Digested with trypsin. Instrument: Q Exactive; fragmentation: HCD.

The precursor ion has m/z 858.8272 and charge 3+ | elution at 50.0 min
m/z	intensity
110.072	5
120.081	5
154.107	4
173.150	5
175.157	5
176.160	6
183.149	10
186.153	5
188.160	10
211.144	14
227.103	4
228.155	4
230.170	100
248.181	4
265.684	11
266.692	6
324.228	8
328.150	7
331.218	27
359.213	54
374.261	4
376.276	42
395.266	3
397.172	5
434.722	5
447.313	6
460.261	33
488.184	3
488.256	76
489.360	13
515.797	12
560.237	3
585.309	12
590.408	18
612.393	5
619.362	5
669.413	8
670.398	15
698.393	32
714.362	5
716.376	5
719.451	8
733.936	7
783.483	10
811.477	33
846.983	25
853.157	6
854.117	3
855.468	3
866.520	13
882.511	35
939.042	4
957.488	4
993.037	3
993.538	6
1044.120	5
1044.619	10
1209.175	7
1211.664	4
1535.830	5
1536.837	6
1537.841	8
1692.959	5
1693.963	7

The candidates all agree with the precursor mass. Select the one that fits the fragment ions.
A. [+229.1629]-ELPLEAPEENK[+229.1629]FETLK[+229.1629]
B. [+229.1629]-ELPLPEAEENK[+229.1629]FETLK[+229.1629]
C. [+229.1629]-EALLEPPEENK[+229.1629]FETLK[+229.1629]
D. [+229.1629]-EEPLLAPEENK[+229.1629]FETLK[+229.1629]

Chosen: D ([+229.1629]-EEPLLAPEENK[+229.1629]FETLK[+229.1629]). The number of matched b and y ions is 14 for A, 10 for B, 13 for C and 19 for D.

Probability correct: 99%
Fragment annotation:
120.081  Imm-F
183.149  internal PL-CO
211.144  internal PL
227.103  internal EP
230.170  cleaved tag
324.228  internal PLL
331.218  a1
359.213  b1
376.276  y1
395.266  internal PLLA
460.261  a2
488.256  b2
489.360  y2
585.309  b3
590.408  y3
612.393  y6 2+
669.413  y7 2+
670.398  a4
698.393  b4
719.451  y4
733.936  y8 2+
783.483  a5
811.477  b5
846.983  y10 2+
853.157  precursor-NH3 3+
866.520  y5
882.511  b6
939.042  y12 2+
993.037  b13 2+
993.538  b13 2+ 13C
1044.120  y14 2+
1044.619  y14 2+ 13C
1692.959  y10
1693.963  y10 13C